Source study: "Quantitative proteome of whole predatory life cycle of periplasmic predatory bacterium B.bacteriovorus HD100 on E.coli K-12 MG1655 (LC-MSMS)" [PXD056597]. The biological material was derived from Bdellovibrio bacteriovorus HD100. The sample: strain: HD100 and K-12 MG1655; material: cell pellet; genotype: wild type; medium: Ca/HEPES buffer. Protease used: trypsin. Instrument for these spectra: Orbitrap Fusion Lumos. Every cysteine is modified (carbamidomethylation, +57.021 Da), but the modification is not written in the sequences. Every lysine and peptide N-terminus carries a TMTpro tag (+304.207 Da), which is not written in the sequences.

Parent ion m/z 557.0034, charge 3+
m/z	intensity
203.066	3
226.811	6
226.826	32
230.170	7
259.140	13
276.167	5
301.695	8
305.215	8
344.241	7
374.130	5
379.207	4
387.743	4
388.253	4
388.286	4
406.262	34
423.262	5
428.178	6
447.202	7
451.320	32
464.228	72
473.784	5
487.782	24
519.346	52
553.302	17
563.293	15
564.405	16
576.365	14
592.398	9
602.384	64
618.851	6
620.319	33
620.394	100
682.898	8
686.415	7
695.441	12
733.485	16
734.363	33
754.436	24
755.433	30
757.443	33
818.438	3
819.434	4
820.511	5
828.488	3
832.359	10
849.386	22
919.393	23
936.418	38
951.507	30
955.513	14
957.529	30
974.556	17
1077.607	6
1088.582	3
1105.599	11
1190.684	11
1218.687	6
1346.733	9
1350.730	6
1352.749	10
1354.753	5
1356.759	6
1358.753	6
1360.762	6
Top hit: REIAAEMLK 0.99
Modifications: only the fixed ones | Cleavages seen: 5 of 8 | Protein match: ABC-type dipeptide transport system, ATPase component (dppD, Q6MNM5) | Location: 432-440 | Species: Bdellovibrio bacteriovorus | Observed mass: 1667.988 Da | Stretches of unproven order: R1-A4
What each peak is: 305.22 -> cleaved tag, 387.74 -> b4^2+, 423.26 -> b5^2+, 451.32 -> y1, 487.78 -> b6^2+, 553.30 -> b7^2+, 564.41 -> y2, 686.42 -> b3-NH3, 695.44 -> y3, 828.49 -> b5-NH3, 957.53 -> b6-NH3, 974.56 -> b6, 1077.61 -> a7, 1088.58 -> b7-NH3, 1105.60 -> b7, 1190.68 -> y8-H2O, 1218.69 -> b8